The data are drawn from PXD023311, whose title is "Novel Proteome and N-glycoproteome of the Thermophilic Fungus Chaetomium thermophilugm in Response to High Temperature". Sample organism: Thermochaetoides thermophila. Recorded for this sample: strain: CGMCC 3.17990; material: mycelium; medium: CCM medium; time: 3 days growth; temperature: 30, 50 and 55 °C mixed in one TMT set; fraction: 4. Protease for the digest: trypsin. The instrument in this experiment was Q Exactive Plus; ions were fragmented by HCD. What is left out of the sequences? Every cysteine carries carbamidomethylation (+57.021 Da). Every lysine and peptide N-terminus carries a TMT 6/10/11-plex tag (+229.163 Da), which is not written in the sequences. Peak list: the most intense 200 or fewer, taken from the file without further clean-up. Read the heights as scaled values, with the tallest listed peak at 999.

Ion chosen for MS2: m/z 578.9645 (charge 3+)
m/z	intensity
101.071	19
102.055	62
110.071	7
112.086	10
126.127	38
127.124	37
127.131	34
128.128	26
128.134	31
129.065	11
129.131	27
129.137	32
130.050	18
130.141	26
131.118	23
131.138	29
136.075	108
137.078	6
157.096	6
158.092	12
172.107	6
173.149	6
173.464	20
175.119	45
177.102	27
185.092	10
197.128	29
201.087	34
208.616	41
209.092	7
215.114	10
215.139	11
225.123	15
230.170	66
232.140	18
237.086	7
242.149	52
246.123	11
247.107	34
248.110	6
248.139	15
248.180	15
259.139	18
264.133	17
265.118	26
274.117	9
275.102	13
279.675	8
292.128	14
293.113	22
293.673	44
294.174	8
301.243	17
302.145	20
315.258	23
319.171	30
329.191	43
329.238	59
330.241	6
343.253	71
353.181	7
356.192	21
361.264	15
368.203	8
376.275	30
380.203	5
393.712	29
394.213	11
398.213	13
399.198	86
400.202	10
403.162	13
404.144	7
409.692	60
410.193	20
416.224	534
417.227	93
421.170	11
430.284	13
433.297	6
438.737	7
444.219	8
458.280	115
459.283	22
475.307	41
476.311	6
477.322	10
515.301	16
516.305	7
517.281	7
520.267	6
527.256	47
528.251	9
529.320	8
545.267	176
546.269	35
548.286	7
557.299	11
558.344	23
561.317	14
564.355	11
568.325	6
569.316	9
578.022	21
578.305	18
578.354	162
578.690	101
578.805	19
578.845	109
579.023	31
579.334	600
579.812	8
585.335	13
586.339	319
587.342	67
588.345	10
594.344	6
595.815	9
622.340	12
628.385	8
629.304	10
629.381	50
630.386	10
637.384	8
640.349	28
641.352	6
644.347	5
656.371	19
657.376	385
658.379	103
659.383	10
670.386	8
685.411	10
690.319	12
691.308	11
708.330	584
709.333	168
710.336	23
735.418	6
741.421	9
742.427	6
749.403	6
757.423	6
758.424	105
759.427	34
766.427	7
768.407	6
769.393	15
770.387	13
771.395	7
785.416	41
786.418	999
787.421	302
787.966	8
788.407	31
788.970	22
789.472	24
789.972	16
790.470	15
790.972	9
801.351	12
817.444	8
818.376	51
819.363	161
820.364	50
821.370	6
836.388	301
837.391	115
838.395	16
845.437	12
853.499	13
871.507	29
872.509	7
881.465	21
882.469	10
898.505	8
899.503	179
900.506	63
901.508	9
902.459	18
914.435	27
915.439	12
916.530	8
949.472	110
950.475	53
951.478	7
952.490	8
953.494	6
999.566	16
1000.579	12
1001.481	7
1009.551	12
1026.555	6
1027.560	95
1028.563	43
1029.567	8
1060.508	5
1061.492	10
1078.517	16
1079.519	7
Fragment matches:
101.071	Imm-Q
102.055	Imm-E
112.086	Imm-R-NH3
126.127	reporter ion
127.124	reporter ion
127.131	reporter ion
128.128	reporter ion
128.134	reporter ion
129.131	reporter ion
129.137	reporter ion
130.141	reporter ion
131.138	reporter ion
136.075	Imm-Y
137.078	Imm-Y M+1
157.096	internal PS-CO
158.092	y1-NH3+
175.119	y1+
185.092	internal PS
201.087	internal AE
208.616	y4++
215.114	y2-NH3+
230.170	cleaved tag
232.140	y2+
242.149	internal IQ
264.133	y5-H2O++
265.118	internal YE-CO
275.102	internal YE-H2O
292.128	internal QY
293.113	internal YE
301.243	a1+
302.145	y3-NH3+
319.171	y3+
329.238	b1+
330.241	b1+ M+1
398.213	y4-H2O+
399.198	y4-NH3+
400.202	y4-NH3+ M+1
403.162	internal QYE-H2O
409.692	y7-H2O++
410.193	y7-H2O++ M+1
416.224	y4+
417.227	y4+ M+1
421.170	internal QYE
430.284	a2+
458.280	b2+
459.283	b2+ M+1
527.256	y5-H2O+
545.267	y5+
546.269	y5+ M+1
558.344	a3+
568.325	b3-H2O+
569.316	b3-NH3+
586.339	b3+
587.342	b3+ M+1
588.345	b3+ M+2
629.381	a4+
630.386	a4+ M+1
640.349	b4-NH3+
641.352	b4-NH3+ M+1
657.376	b4+
658.379	b4+ M+1
659.383	b4+ M+2
690.319	y6-H2O+
691.308	y6-NH3+
708.330	y6+
709.333	y6+ M+1
710.336	y6+ M+2
758.424	a5+
759.427	a5+ M+1
768.407	b5-H2O+
769.393	b5-NH3+
786.418	b5+
787.421	b5+ M+1
818.376	y7-H2O+
819.363	y7-NH3+
820.364	y7-NH3+ M+1
821.370	y7-NH3+ M+2
836.388	y7+
837.391	y7+ M+1
838.395	y7+ M+2
871.507	a6+
872.509	a6+ M+1
899.503	b6+
900.506	b6+ M+1
901.508	b6+ M+2
949.472	y8+
950.475	y8+ M+1
951.478	y8+ M+2
999.566	a7+
1009.551	b7-H2O+
1027.560	b7+
1028.563	b7+ M+1
1029.567	b7+ M+2
1060.508	y9-H2O+
1061.492	y9-NH3+
1078.517	y9+
1079.519	y9+ M+1
Peptide candidates:
1. VEQAEIQYEPSGR	99%
Modifications: only the fixed ones | Theoretical neutral mass: 1733.8787 Da | Precursor mass error: -4.1 ppm | Bonds covered: 12 of 12 | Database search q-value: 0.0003 | Source protein: RRM domain-containing protein (CTHT_0048550, G0SB16) | Residues: 539-551 | Taxon: Chaetomium thermophilum | Measured neutral mass: 1733.872 Da | Residues whose order the peaks leave open: none